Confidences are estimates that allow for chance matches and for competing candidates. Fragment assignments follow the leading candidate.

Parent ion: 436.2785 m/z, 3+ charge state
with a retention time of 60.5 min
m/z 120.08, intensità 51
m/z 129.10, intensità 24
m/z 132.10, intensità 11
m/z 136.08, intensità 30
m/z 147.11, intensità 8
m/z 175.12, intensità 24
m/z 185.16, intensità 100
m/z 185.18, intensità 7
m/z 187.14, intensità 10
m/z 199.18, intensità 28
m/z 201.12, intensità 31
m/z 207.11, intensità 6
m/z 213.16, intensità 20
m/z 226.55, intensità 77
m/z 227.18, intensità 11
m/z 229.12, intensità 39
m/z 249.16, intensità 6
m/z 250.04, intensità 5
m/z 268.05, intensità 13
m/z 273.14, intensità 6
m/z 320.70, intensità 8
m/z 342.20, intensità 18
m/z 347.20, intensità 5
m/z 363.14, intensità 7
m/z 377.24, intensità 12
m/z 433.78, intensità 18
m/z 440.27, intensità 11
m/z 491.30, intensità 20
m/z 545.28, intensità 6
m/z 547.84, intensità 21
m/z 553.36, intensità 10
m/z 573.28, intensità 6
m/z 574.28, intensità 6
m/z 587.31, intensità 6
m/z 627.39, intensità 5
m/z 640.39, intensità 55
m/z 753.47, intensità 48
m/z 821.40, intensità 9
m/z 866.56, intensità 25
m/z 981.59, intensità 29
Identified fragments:
a2	185.16
y5	640.39
y6	753.47
internal ID	229.12
internal LS	201.12
y8	981.59
internal II-CO	199.18
y7	866.56
y1	175.12
y9 2+	547.84
y8 2+	491.30
b2	213.16
y7 2+	433.78
internal IID	342.20
y6 2+	377.24
internal II	227.18
y3	440.27
y4	553.36
y5 2+	320.70
Potential peptides: {"VIIDILSLHKR": "very strong, 99%"}
Modifications: none
Elemental formula: C60H107N17O15
Explained intensity: 63%
Cleavages seen: 8 of 10
Protein match: Glycine--tRNA ligase beta subunit (glyS, A0ABX5QR21)
Location: 365-375
Observed mass: 1305.814 Da
Order taken from the database: V1-I2, H9-K10

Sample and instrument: Sample source (organism): Fervidobacterium changbaicum. The sample: strain: CBS-1; genome: CP026721. The digestion used trypsin. Acquisition was done on Orbitrap Exploris 480.